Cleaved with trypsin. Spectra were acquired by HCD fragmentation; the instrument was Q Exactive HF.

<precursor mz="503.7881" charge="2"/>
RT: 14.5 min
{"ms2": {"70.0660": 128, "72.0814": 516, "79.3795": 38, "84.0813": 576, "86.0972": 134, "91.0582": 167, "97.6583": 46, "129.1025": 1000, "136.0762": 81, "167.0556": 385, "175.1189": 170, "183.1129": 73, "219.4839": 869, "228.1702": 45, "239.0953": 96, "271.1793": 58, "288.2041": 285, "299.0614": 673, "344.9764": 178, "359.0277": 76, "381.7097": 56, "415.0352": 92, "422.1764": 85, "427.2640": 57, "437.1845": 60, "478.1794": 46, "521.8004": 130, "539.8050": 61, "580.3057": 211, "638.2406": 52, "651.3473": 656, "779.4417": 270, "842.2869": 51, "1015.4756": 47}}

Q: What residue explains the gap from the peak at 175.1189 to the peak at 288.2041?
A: For a gap of 113.0852, the match is leucine or isoleucine (L/I), with residue mass 113.0841.

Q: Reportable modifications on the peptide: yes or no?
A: None to report.

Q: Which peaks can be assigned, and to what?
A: {"y(1)+": 175.1189, "y(2)+": 288.2041, "y(4)+": 580.3057, "y(5)+": 651.3473, "y(6)+": 779.4417, "b(5)+": 427.2640, "y(2)-NH3+": 271.1793, "y(6)-NH3++": 381.7097, "imm(V)": 72.0814, "imm(K-NH3)": 84.0813, "imm(L/I)": 86.0972, "imm(Y)": 136.0762}

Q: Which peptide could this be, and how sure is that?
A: AGVKAYELR [confident, 99%]

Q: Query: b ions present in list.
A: b5.

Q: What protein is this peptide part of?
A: Large ribosomal subunit protein uL29A (RPL35A, P0CX84), residues 2 to 10.